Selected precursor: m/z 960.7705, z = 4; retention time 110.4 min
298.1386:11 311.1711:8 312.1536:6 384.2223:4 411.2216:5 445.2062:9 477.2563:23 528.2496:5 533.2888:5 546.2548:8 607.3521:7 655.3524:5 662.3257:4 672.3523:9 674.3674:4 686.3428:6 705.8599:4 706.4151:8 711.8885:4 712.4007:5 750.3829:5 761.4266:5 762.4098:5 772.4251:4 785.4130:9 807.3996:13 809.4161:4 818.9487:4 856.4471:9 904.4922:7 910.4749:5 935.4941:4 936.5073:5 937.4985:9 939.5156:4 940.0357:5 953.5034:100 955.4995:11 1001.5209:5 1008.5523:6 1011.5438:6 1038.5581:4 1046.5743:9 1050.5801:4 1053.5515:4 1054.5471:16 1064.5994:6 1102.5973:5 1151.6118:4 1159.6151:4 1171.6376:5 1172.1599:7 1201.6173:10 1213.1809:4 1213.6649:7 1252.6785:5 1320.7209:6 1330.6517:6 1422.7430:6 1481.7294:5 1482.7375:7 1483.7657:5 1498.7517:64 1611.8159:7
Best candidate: VDPVNFKLLSHC[+57.0215]LLVTLAAHLPAEFTPAVH[+15.9949]ASLDK, probability 0.90
Precursor error: +2.2 ppm
Bond coverage: 17 of 34
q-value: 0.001
Protein: Hemoglobin subunit alpha (HBA1, P69905)
Location: 94-128
Neutral mass: 3839.053 Da
Stretches of unproven order: V1-P3, N5-C12, V15-A18, P22-A23, A31-K35
Marked peaks: 298.1386 int(PAE) | 311.1711 int(PVN) | 312.1536 b3 | 411.2216 b4 | 445.2062 int(PAEF) | 477.2563 y9++ | 533.2888 y5 | 546.2548 int(PAEFT) | 674.3674 b18+++ | 686.3428 y6 | 705.8599 b12++ | 762.4098 b13++ | 785.4130 y7 | 818.9487 b14++ | 856.4471 y8 | 910.4749 y17++ | 935.4941 y9-H2O | 953.5034 y9 | 1046.5743 b19++ | 1054.5471 y10 | 1102.5973 y21++ | 1171.6376 b21++ | 1201.6173 y11 | 1330.6517 y12 | 1481.7294 y14-NH3 | 1482.7375 y14-NH3 13C | 1483.7657 b27-H2O++ | 1498.7517 y14 | 1611.8159 y15

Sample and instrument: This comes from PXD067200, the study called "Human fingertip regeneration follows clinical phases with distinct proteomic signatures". organism=Homo sapiens. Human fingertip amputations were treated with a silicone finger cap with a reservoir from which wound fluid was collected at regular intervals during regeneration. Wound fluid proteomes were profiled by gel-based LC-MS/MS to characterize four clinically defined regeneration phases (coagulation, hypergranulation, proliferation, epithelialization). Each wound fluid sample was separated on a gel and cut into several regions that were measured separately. Recorded for this sample: material: wound fluid; clinical group: fingertip amputation wound; treatment: silicone finger cap. The peptides result from digestion with trypsin. The instrument in this experiment was Q Exactive HF.